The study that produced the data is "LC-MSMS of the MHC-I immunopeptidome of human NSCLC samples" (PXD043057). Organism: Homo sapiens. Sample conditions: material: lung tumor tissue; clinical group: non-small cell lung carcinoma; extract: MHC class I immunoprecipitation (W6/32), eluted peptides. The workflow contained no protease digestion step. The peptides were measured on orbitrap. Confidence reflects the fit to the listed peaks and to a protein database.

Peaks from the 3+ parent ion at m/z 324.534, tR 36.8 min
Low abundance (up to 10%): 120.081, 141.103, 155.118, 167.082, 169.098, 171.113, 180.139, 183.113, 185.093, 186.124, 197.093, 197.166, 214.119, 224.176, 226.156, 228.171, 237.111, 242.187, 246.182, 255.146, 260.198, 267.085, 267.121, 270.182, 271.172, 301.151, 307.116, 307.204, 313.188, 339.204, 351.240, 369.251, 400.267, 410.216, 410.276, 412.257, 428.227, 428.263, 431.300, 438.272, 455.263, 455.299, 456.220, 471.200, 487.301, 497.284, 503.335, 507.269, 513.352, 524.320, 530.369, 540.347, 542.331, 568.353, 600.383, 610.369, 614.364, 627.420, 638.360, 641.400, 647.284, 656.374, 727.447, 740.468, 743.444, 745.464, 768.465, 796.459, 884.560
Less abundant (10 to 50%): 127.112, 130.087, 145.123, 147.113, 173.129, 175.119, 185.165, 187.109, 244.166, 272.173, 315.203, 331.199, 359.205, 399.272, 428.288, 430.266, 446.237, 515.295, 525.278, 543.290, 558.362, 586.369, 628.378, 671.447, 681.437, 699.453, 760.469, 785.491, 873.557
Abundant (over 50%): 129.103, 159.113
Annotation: 129.10 (y1-H2O), 130.09 (y1-NH3), 147.11 (y1), 159.11 (a2), 169.10 (b2-H2O), 187.11 (b2), 226.16 (y2-H2O), 244.17 (y2), 271.17 (y5-NH3++), 301.15 (b3), 313.19 (y3-H2O), 315.20 (int(KVS)), 331.20 (y3), 412.26 (y4-H2O), 428.29 (int(LKVS)), 430.27 (y4), 455.30 (int(VNLK)), 524.32 (b5-H2O), 540.35 (y5-H2O), 542.33 (b5), 558.36 (y5), 641.40 (b6), 671.45 (y6), 768.47 (y7-NH3), 785.49 (y7), 884.56 (y8)
Peptide matches:
1) SVNLKVSPK 99%
Modifications: none
Elemental formula: C43H78N12O13
Bonds covered: 8 of 8
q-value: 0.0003
Source protein: PC4 and SFRS1-interacting protein (PSIP1, O75475)
Position in protein: 171-179
Taxon: Homo sapiens
Observed mass: 970.580 Da